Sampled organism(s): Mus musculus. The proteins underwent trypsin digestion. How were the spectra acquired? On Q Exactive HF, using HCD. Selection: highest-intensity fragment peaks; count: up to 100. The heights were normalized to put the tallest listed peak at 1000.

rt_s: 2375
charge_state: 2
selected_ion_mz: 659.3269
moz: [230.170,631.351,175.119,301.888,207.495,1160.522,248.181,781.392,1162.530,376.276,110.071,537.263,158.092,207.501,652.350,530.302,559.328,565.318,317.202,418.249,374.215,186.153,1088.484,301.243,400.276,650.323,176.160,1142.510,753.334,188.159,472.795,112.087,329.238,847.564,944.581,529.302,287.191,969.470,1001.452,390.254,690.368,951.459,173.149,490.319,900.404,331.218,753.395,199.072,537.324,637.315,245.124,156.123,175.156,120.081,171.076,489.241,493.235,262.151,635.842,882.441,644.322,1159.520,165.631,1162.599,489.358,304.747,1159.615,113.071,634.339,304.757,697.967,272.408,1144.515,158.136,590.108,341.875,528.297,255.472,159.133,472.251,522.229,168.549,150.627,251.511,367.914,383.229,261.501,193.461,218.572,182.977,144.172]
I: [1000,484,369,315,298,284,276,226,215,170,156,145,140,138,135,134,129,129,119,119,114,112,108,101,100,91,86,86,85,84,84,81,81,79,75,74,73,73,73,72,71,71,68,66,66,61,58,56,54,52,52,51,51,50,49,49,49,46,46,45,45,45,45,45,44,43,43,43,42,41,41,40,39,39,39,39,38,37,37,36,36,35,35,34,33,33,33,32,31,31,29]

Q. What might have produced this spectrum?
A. (tmt)-STFSETSSSR
Match probability: 0.99

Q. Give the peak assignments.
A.
  230.17 cleaved tag
  175.12 y1
  781.39 b5
  537.26 y5
  158.09 y1-NH3
  652.35 b4
  565.32 b3
  317.20 b1
  418.25 b2
  650.32 parent-H2O++
  753.33 y7
  112.09 imm(R-NH3)
  969.47 b7
  1001.45 y9
  390.25 a2
  951.46 b7-H2O
  900.40 y8
  753.40 a5
  537.32 a3
  245.12 y2-NH3
  120.08 imm(F)
  262.15 y2
  882.44 b6
  634.34 b4-H2O

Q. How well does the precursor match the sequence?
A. Compared with the calculated m/z (659.3278), the error amounts to -1.4 ppm.

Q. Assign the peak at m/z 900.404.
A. m/z 900.404 is assigned as y8, that is, the last 8 residues (FSETSSSR), charge 1+.

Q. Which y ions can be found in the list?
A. y1, y2, y5, y7, y8 and y9.

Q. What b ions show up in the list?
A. b1, b2, b3, b4, b5, b6 and b7.